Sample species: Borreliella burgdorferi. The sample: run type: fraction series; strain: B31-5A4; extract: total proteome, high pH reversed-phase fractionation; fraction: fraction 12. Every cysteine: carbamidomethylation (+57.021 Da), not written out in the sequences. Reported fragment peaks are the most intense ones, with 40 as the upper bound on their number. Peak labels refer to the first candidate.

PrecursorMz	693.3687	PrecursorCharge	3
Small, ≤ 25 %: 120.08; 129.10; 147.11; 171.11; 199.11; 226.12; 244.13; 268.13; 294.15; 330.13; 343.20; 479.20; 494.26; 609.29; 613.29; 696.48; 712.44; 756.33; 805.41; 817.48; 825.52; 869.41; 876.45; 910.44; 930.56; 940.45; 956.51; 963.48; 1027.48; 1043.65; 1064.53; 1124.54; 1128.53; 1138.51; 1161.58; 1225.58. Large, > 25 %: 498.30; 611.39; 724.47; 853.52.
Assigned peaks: 147.11 -> y1, 294.15 -> y2, 494.26 -> y4, 609.29 -> y5, 756.33 -> y6, 869.41 -> y7, 940.45 -> y8, 1027.48 -> y9, 1128.53 -> y10, 1225.58 -> y11, 613.29 -> y11 2+, 498.30 -> b4, 611.39 -> b5, 724.47 -> b6, 853.52 -> b7, 129.10 -> y1-H2O, 805.41 -> y7-CH4SO, 876.45 -> y8-CH4SO, 963.48 -> y9-CH4SO, 1064.53 -> y10-CH4SO, 1161.58 -> y11-CH4SO, 696.48 -> a6, 825.52 -> a7, 171.11 -> PT-CO internal, 199.11 -> PT internal
Peptide: RLIDILEPTSALM(+15.99)DSLM(+15.99)K
Match probability: 99%
Backbone bonds with an ion: 13 of 17
Neutral mass: 2077.084 Da
Residues whose order the peaks leave open: R1-D4, S15-L16